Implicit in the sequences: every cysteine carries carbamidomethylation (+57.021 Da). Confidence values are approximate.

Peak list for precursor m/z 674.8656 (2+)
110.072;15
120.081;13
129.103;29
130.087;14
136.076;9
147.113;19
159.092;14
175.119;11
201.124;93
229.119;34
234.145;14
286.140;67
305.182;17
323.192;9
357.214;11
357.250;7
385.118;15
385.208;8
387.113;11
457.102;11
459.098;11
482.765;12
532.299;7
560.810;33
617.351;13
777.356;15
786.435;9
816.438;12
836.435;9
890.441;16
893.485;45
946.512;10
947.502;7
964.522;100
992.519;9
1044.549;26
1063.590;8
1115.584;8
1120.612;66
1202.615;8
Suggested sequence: DIGVAGFRIDASK [low, 50%]; DIGVAGFRLDASK [low, 50%]
Leucine and isoleucine cannot be told apart here.
Precursor neutral mass: 1347.717 Da
Assigned peaks, assuming the first:
immonium F: 120.081
y1-H2O: 129.103
y1-NH3: 130.087
y1: 147.113
a2: 201.124
b2: 229.119
y2: 234.145
b3: 286.140
y3: 305.182
a4: 357.214
b4: 385.208
y9^2+: 482.765
y10^2+: 532.299
y11^2+: 560.810
y12^2+: 617.351
b8: 816.438
y8: 893.485
y9-H2O: 946.512
y9-NH3: 947.502
y9: 964.522
b10: 1044.549
y10: 1063.590
b11: 1115.584
y11: 1120.612
b12: 1202.615

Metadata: Sample species: Homo sapiens. Recorded for this sample: material: stimulated saliva; extract: LysC and trypsin digest; method: nano-LC C18 reversed phase, Q Exactive HF, top12 DDA HCD. Fragmented by HCD.